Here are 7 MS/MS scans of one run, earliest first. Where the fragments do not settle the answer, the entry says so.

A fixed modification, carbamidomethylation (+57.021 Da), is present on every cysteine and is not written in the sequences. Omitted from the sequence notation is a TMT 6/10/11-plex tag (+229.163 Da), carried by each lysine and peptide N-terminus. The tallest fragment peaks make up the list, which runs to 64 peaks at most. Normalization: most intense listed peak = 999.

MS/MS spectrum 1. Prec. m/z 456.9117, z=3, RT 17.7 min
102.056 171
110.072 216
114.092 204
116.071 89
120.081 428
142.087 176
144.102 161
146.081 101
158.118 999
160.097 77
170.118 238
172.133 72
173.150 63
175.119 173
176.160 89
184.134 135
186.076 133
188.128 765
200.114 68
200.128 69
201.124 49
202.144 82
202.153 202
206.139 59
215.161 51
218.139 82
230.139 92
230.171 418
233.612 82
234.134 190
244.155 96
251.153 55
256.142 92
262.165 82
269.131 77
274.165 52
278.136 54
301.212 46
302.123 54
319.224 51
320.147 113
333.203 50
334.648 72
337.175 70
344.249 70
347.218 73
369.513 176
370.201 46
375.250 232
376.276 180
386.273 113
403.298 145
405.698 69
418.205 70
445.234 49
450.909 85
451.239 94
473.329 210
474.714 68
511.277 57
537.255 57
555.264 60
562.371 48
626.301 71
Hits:
- RDEEVPK and a calcium ion in place of two protons (+37.947 Da), position not fixed by the fragments: uncertain, 40%
Assignments:
- 102.06: immonium E
- 230.17: tag ion
- 251.15: b2++
- 334.65: b3++
- 376.28: y1+
- 386.27: b1+
- 450.91: p-H2O+++
- 451.24: p-NH3+++
- 473.33: y2+

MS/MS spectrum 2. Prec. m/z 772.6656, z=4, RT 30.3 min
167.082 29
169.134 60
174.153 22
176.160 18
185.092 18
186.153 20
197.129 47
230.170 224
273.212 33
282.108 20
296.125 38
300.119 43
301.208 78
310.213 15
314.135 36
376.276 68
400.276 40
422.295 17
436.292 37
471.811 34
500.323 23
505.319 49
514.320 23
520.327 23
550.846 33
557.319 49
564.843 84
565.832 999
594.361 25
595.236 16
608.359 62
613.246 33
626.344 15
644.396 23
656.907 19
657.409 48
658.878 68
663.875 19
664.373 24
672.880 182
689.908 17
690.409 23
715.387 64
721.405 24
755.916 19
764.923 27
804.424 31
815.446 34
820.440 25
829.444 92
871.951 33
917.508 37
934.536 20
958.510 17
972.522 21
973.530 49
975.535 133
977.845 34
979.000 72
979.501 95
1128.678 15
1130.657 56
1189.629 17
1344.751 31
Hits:
- AVNKAGESEPSEPSDPVLCREK at M+1: secure, 99%
Backbone bonds with an ion: 16 of 21
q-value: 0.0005
Species: Mus musculus
Residues the ladder does not order: P13-D15, P16-V17, L18-R20
Assignments:
- 167.08: int(PS-H2O)
- 169.13: int(PV-CO)
- 185.09: int(PS)
- 197.13: int(PV)
- 230.17: tag ion
- 273.21: a1+
- 282.11: int(PSD-H2O)
- 296.13: int(SEP-H2O)
- 300.12: int(PSD)
- 301.21: b1+
- 310.21: int(PVL)
- 314.14: int(SEP)
- 376.28: y1+
- 400.28: b2+
- 436.29: b4++
- 471.81: b5++
- 500.32: b6++
- 505.32: y2+
- 514.32: b3+
- 557.32: y7-NH3++
- 564.84: b7++
- 565.83: y7++
- 608.36: b8++
- 613.25: int(PSEPSD)
- 626.34: int(PVLCR)
- 644.40: y3-NH3+
- 663.88: b9-H2O++
- 664.37: b9-NH3++
- 672.88: b9++
- 715.39: y10++
- 721.41: b10++
- 755.92: b11-H2O++
- 764.92: b11++
- 804.42: y4-NH3+
- 820.44: b12-H2O++
- 829.44: b12++
- 871.95: y13++
- 917.51: y5-NH3+
- 934.54: y5+
- 979.00: b15++
- 979.50: b15++ iso1
- 1128.68: b7+
- 1130.66: y7+
- 1344.75: b9+

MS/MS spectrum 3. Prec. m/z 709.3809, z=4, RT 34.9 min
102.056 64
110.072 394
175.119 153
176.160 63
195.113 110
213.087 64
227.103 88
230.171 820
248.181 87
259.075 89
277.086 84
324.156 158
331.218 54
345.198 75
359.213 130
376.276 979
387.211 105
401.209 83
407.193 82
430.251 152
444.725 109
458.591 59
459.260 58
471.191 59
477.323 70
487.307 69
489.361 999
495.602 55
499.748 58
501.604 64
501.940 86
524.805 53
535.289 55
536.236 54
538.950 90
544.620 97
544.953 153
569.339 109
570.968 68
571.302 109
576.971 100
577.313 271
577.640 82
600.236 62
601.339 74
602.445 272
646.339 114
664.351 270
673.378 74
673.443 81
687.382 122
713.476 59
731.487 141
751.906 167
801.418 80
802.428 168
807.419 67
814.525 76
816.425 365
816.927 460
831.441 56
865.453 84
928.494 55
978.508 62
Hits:
- EAFSHSQKEEPPEM(+15.99)ELLK at M+2: favoured, 70%
- EAFSHSQKEEP(+15.99)PEMELLK at M+2: outside chance, 10%
- EAFSHSQKEEPP(+15.99)EMELLK at M+2: outside chance, 10%
Same sequence; the site is what is uncertain.
Species: Mus musculus
Assignments for the leading candidate:
- 102.06: immonium E
- 110.07: immonium H
- 195.11: int(PP)
- 227.10: int(EP)
- 230.17: tag ion
- 259.08: int(EM(+15.99)-H2O)
- 277.09: int(EM(+15.99))
- 324.16: int(EPP)
- 331.22: a1+
- 359.21: b1+
- 376.28: y1+
- 401.21: b5++
- 430.25: b2+
- 444.73: b6++
- 458.59: b8+++
- 471.19: int(PPEM(+15.99))
- 487.31: int(KE)
- 489.36: y2+
- 499.75: b7-H2O++
- 501.60: b9+++
- 501.94: b9+++ iso1
- 544.62: b10+++
- 544.95: b10+++ iso1
- 569.34: y8-CH4SO++
- 576.97: b11+++
- 577.31: b3+
- 600.24: int(PPEM(+15.99)E)
- 601.34: y8++
- 602.45: y3+
- 646.34: b4-H2O+
- 664.35: b4+
- 687.38: b8++
- 713.48: y4-H2O+
- 731.49: y4+
- 751.91: b9++
- 801.42: b5+
- 802.43: b5+ iso1
- 807.42: b10-H2O++
- 814.53: y5-CH4SO+
- 816.43: b10++
- 816.93: b10++ iso1

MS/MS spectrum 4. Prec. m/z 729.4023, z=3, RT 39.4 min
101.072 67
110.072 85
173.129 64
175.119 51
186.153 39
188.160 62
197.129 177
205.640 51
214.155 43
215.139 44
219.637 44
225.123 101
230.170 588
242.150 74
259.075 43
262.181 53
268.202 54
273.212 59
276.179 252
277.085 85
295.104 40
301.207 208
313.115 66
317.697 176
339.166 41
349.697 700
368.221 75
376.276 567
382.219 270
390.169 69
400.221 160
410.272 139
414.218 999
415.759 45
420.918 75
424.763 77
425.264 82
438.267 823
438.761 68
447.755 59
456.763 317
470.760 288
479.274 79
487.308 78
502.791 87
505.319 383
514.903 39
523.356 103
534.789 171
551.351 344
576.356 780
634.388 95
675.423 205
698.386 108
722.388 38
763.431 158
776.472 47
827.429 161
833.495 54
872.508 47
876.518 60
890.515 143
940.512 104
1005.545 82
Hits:
- AHIM(+15.99)EIQLN(+0.98)GGTVAEK: secure, 99%
Backbone bonds with an ion: 15 of 15
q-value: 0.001
Species: Mus musculus
Residues the ladder does not order: none
Assignments:
- 101.07: immonium Q
- 110.07: immonium H
- 214.16: int(IQ-CO)
- 219.64: b2++
- 230.17: tag ion
- 242.15: int(IQ)
- 259.08: int(M(+15.99)E-H2O)
- 273.21: a1+
- 276.18: b3++
- 277.09: int(M(+15.99)E)
- 301.21: b1+
- 349.70: b4++
- 376.28: y1+
- 390.17: int(IM(+15.99)E)
- 410.27: a2+
- 414.22: b5++
- 438.27: b2+
- 470.76: b6++
- 487.31: y2-H2O+
- 505.32: y2+
- 523.36: a3+
- 534.79: b7++
- 551.35: b3+
- 576.36: y3+
- 634.39: b4-CH4SO+
- 675.42: y4+
- 698.39: b4+
- 763.43: b5-CH4SO+
- 776.47: y5+
- 827.43: b5+
- 833.50: y6+
- 872.51: y7-H2O+
- 876.52: b6-CH4SO+
- 890.52: y7+
- 940.51: b6+
- 1005.55: y8+

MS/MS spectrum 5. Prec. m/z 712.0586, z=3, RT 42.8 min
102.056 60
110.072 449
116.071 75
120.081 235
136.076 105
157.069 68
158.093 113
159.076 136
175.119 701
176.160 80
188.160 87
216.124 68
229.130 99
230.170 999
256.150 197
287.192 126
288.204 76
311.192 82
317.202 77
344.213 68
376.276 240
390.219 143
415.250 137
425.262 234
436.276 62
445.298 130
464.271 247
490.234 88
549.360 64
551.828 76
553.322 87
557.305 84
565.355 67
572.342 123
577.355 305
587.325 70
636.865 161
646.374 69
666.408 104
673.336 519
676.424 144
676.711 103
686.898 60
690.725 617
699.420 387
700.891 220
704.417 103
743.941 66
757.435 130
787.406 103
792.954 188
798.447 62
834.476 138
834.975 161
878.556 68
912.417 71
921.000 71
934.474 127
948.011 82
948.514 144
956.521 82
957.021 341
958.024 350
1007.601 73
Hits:
- GQE(+14.02)DLKEQLAM(+15.99)VER: favoured, 70%
- GQED(+14.02)LKEQLAM(+15.99)VER: outside chance, 15%
Same sequence; the site is what is uncertain.
Assignments for the leading candidate:
- 102.06: immonium E
- 158.09: y1-NH3+
- 175.12: y1+
- 230.17: tag ion
- 287.19: b1+
- 415.25: b2+
- 557.31: y5-CH4SO+
- 572.34: b6++
- 636.87: b7++
- 673.34: b4+
- 690.73: p-CH4SO+++
- 700.89: b8++
- 757.44: b9++
- 792.95: b10++
- 798.45: y7-CH4SO+

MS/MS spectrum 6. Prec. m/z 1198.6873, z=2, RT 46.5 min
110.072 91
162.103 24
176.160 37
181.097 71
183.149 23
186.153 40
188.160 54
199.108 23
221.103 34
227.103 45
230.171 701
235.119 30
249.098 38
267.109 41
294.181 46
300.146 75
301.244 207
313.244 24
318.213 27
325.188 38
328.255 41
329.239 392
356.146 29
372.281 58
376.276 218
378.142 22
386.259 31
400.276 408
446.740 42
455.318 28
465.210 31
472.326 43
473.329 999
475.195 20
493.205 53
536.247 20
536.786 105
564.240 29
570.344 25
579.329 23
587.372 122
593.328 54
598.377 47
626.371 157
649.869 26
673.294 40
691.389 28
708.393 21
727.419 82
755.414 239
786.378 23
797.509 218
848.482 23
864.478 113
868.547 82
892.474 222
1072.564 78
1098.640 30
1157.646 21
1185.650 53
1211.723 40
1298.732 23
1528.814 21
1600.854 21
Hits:
- VAPEEHPT(-18.01)LLTEAPLNPK: probable, 90%
Backbone bonds with an ion: 13 of 17
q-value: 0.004
Residues the ladder does not order: P3-E4, P7-T8, T11-E12, P14-L15
Assignments:
- 110.07: immonium H
- 181.10: int(PT(-18.01))
- 199.11: int(PE-CO)
- 227.10: int(PE)
- 230.17: tag ion
- 235.12: int(HP)
- 249.10: int(EH-H2O)
- 267.11: int(EH)
- 294.18: int(PT(-18.01)L)
- 301.24: a1+
- 325.19: int(PLN)
- 329.24: b1+
- 356.15: int(PEE)
- 372.28: a2+
- 376.28: y1+
- 400.28: b2+
- 455.32: y2-H2O+
- 473.33: y2+
- 493.21: int(PEEH)
- 570.34: y3-NH3+
- 587.37: y3+
- 593.33: b9++
- 598.38: a4+
- 626.37: b4+
- 649.87: b10++
- 673.29: int(PEEHPT(-18.01))
- 691.39: b11-H2O++
- 727.42: a5+
- 755.41: b5+
- 797.51: y5+
- 864.48: a6+
- 868.55: y6+
- 892.47: b6+
- 1072.56: b8+
- 1098.64: y8+
- 1157.65: a9+
- 1185.65: b9+
- 1211.72: y9+
- 1298.73: b10+
- 1528.81: b12+

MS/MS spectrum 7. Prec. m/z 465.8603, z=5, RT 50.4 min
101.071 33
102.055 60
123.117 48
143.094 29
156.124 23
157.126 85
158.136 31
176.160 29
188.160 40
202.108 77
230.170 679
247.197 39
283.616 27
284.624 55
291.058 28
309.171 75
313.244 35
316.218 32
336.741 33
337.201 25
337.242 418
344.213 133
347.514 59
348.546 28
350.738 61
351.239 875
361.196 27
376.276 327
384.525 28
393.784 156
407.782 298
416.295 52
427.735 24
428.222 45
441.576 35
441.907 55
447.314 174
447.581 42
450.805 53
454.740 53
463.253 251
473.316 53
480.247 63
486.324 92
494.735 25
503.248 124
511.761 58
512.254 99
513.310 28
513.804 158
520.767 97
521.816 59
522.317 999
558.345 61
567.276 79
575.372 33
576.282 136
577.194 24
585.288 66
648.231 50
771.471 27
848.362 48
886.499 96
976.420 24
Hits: unidentified

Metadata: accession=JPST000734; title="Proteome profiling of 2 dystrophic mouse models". Source organism: Mus musculus. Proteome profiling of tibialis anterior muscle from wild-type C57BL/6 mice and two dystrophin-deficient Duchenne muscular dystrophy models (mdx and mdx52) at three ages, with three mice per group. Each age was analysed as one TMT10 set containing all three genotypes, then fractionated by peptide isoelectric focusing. Protease for the digest: trypsin. Fragment spectra were generated by HCD and measured on Q Exactive.